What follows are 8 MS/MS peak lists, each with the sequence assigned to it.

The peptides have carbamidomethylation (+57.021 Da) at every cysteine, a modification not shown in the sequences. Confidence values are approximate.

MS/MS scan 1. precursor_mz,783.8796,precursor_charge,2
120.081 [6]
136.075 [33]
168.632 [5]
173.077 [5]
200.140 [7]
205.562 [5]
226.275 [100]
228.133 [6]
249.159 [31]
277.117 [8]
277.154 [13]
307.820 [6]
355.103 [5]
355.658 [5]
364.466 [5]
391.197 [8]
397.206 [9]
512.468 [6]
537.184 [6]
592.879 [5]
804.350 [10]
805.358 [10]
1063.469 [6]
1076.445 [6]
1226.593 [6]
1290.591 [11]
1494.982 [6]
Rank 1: YLNLNYM[Oxidation]EIYSK [high]
Labelled peaks: y3 = 397.206; y8 = 1063.469; y10 = 1290.591; b2 = 277.154; b3 = 391.197; y10-CH4SO = 1226.593; a2 = 249.159; immonium Y = 136.075

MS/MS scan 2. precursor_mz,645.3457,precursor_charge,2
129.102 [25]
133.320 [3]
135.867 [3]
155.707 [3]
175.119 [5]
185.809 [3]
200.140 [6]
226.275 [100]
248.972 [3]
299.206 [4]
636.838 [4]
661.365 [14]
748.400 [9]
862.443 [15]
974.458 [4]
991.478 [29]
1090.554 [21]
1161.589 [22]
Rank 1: KAVENSPFLER [very high]
Labelled peaks: y1 = 175.119; y5 = 661.365; y6 = 748.400; y7 = 862.443; y8 = 991.478; y9 = 1090.554; y10 = 1161.589; b2 = 200.140; b3 = 299.206; y8-NH3 = 974.458; precursor-NH3(2+) = 636.838

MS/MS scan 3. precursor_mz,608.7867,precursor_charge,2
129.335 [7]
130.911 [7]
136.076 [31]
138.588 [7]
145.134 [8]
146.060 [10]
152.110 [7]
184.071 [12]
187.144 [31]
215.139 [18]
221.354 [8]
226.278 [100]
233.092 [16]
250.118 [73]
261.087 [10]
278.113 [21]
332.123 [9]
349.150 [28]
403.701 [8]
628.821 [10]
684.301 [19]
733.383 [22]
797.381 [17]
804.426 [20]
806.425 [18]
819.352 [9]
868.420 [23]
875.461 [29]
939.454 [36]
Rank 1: NYAALQM[Oxidation]DFK [high]
Labelled peaks: y5 = 684.301; y6 = 797.381; y7 = 868.420; y8 = 939.454; b2 = 278.113; b3 = 349.150; y6-CH4SO = 733.383; y7-CH4SO = 804.426; y8-CH4SO = 875.461; b2-NH3 = 261.087; b3-NH3 = 332.123; a2 = 250.118; immonium Y = 136.076

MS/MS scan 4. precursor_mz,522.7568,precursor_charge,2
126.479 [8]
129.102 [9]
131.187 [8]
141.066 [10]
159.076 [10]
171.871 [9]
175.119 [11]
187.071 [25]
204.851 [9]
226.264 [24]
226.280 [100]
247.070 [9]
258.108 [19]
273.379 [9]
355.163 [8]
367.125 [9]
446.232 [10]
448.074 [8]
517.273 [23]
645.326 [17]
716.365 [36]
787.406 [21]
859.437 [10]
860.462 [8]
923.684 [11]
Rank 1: GEAAAQAEAAR [very high]
Labelled peaks: y1 = 175.119; y4 = 446.232; y5 = 517.273; y6 = 645.326; y7 = 716.365; y8 = 787.406; b2 = 187.071; b3 = 258.108; a2 = 159.076

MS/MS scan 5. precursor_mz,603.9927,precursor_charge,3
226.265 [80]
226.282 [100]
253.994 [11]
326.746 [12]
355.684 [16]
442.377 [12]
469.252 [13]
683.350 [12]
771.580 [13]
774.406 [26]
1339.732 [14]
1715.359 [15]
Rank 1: KAHLMEVQVNGGTVAQK [high]
Labelled peaks: y8 = 774.406; b6(2+) = 355.684; b8(2+) = 469.252; b13(2+) = 683.350

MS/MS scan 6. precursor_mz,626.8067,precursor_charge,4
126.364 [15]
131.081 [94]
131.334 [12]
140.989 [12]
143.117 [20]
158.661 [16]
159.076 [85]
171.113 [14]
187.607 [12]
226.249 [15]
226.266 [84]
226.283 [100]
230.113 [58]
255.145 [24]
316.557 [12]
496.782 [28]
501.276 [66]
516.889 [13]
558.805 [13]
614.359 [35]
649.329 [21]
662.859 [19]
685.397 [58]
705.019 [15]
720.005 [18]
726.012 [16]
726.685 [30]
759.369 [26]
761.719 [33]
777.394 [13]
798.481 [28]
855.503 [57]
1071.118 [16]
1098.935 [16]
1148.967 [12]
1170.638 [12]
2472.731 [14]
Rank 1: SAAVDDHM[Oxidation]THVFGQHGLAISAAPR [high]
Labelled peaks: y5 = 501.276; y6 = 614.359; y7 = 685.397; y8 = 798.481; y9 = 855.503; y10(2+) = 496.782; y13(2+) = 662.859; y18(3+) = 649.329; y20(3+) = 726.012; b2 = 159.076; b3 = 230.113; y2-NH3 = 255.145; a2 = 131.081; int(AV-CO) = 143.117; int(AV) = 171.113

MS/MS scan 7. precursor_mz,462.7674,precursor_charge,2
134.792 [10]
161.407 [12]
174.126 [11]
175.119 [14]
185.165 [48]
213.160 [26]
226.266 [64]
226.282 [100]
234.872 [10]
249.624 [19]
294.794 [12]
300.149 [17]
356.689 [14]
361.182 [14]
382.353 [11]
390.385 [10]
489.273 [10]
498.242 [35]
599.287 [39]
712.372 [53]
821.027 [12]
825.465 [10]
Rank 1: VLLTHGER [very high]
Labelled peaks: y1 = 175.119; y3 = 361.182; y4 = 498.242; y4(2+) = 249.624; y5 = 599.287; y5(2+) = 300.149; y6 = 712.372; y6(2+) = 356.689; y7 = 825.465; b2 = 213.160; a2 = 185.165

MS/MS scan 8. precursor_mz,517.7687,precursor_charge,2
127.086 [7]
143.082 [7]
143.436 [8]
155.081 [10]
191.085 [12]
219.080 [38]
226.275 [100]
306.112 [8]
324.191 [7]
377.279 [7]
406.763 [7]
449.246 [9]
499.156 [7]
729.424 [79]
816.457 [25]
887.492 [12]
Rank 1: M[Oxidation]ASPISSVAR [high]
Labelled peaks: y7 = 729.424; y8 = 816.457; y9 = 887.492; b2 = 219.080; b3 = 306.112; b2-CH4SO = 155.081; a2 = 191.085

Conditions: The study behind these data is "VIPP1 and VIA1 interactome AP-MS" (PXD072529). Organisms in this study: Synechocystis sp. PCC 6803 and Chlamydomonas reinhardtii. The study identifies interaction partners of the chloroplast protein VIA1 and the thylakoid remodelling factor VIPP1, using FLAG and anti-VIPP1 co-immunoprecipitation with mass spectrometry in Chlamydomonas reinhardtii under standard and high light, in wild type and via1 backgrounds, with bead-only or untagged controls. A FLAG IP of a tagged VIA1 ortholog in Synechocystis sp. PCC 6803 tests conservation. Digitonin lysis, anti-VIPP1 (Protein A Dynabeads) or anti-FLAG M2 immunoprecipitation, SDS-PAGE, in-gel reduction, alkylation and trypsin digestion; nano-LC C18 with Orbitrap Exploris 480 FAIMS DDA or Orbitrap Astral DIA. Proteins were digested with trypsin. How were the ions fragmented? By HCD.